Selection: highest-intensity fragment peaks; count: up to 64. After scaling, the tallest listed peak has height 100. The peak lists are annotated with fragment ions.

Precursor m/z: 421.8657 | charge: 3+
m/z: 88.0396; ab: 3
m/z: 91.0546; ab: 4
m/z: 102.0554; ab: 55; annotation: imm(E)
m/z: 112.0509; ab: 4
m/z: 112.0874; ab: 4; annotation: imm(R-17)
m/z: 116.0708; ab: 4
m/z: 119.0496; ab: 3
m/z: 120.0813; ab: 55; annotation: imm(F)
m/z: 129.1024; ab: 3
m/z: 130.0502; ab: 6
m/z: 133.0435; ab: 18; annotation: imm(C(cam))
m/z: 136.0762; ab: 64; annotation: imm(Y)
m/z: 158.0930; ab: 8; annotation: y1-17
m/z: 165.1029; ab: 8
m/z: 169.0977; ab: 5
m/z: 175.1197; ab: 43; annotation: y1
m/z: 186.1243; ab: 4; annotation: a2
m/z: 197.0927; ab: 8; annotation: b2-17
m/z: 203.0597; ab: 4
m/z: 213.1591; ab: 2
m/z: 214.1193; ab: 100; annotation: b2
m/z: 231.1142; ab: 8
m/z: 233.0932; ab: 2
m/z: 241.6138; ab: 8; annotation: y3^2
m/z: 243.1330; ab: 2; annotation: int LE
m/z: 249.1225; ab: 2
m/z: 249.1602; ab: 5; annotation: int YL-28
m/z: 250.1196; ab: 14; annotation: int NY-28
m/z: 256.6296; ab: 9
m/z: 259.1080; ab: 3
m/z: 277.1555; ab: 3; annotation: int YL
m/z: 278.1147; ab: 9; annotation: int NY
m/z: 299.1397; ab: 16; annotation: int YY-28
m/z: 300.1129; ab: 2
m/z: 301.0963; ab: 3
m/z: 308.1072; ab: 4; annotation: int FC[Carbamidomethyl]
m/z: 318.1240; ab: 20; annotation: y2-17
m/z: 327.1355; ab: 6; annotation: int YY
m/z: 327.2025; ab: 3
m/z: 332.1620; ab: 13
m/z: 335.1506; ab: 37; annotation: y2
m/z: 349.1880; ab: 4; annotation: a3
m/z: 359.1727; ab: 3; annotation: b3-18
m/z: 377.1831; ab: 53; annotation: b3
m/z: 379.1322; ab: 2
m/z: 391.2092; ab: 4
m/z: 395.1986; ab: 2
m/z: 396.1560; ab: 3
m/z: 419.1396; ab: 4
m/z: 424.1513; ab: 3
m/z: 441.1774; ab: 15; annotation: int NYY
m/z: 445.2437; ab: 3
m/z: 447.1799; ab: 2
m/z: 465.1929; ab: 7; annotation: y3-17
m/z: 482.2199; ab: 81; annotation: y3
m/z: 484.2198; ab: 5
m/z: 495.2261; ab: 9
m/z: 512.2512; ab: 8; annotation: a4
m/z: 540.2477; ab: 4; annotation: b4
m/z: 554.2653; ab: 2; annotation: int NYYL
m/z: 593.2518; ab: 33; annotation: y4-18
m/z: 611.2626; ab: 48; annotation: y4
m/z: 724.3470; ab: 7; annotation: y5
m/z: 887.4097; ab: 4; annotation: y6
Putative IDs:
  VNYYLEFC[Carbamidomethyl]R, probability 99%
Chemical formula: C58H82N14O16S | Monoisotopic mass: 1262.5754 Da | Backbone bonds with an ion: 7 of 8 | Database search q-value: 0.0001 | From protein: Endochitinase At2g43620 (At2g43620, O22841) | Protein positions: 263-271 | Measured neutral mass: 1262.575 Da | Stretches of unproven order: V1-N2

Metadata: Sample conditions: organism: Arabidopsis thaliana; strain: Columbia; material: submerged culture medium; genotype: wild type; medium: B5 liquid medium with 1% sucrose; extract: Lys-C/trypsin digest. The protease here was trypsin. Acquisition details: instrument Q Exactive, fragmentation HCD.